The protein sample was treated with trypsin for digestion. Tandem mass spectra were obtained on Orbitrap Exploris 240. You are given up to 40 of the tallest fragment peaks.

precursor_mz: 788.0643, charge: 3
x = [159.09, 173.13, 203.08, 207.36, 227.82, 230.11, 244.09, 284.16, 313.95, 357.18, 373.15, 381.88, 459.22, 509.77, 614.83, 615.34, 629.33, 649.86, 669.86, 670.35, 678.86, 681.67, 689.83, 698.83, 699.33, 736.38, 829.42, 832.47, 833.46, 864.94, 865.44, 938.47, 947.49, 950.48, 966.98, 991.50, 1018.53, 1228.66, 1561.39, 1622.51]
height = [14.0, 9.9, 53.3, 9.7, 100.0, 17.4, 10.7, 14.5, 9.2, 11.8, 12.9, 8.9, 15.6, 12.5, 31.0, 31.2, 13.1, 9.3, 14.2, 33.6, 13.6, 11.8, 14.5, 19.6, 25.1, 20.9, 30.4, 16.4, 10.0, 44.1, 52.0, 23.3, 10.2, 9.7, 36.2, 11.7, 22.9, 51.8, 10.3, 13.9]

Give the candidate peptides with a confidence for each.
  LSTQGFAWDQPIADNKTKEGR (confidence 0.99)

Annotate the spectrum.
865.44  y15++ M+1
1228.66  y11
864.94  y15++
966.98  y17++
670.35  y12-NH3++
615.34  y11++ M+1
614.83  y11++
829.42  y14++
938.47  y16++
1018.53  y9
736.38  y13++
230.11  TQ internal
832.47  y7
459.22  DNKT internal
284.16  b3-H2O
669.86  y12-H2O++
159.09  immonium W
678.86  y12++
373.15  AWD internal
509.77  y9++
244.09  DQ internal
947.49  y8
173.13  a2

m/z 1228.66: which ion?
m/z 1228.66 is identified as y11, representing the last 11 residues (PIADNKTKEGR), charge 1+.